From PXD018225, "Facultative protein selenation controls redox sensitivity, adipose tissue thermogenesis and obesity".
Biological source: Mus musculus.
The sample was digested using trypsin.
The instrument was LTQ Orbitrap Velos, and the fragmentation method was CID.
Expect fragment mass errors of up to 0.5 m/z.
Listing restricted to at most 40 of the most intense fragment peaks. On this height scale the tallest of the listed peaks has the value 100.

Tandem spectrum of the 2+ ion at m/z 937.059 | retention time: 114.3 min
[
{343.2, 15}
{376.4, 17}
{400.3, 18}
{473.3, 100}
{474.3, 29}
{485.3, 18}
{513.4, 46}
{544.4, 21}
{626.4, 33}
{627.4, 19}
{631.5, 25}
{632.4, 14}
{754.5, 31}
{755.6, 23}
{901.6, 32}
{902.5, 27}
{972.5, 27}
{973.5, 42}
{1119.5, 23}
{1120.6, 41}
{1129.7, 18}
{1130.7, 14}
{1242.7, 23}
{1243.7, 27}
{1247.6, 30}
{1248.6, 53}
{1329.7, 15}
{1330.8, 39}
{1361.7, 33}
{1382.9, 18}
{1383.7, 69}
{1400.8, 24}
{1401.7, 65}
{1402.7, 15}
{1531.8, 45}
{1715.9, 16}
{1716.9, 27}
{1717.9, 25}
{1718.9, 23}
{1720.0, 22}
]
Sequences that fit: {"[TMT6plex]-IGLIQFC[Nethylmaleimide]LSAPK[TMT6plex]": 0.99}
PTMs: a TMT 6/10/11-plex tag on the N-terminus, N-ethylmaleimide on C7 and a TMT 6/10/11-plex tag on K12
Elemental formula: C82[13C]8H147N17[15N]2O21S
Calculated mass: 1872.0949 Da
Share of listed intensity explained: 52%
Cleavages seen: 11 of 11
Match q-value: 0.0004
Protein match: T-complex protein 1 subunit delta (Cct4, P80315)
Residues: 246-257
Species: Mus musculus
Observed mass: 1872.103 Da
Stretches of unproven order: none
Annotation: 343.2 b(1) | 376.4 y(1) | 400.3 b(2) | 473.3 y(2) | 474.3 y(2) 13C | 485.3 a(3) | 513.4 b(3) | 544.4 y(3) | 626.4 b(4) | 631.5 y(4) | 754.5 b(5) | 901.6 b(6) | 972.5 y(6) | 1119.5 y(7) | 1129.7 b(7) | 1130.7 b(7) 13C | 1242.7 b(8) | 1247.6 y(8) | 1329.7 b(9) | 1383.7 b(10)-NH3 | 1400.8 b(10)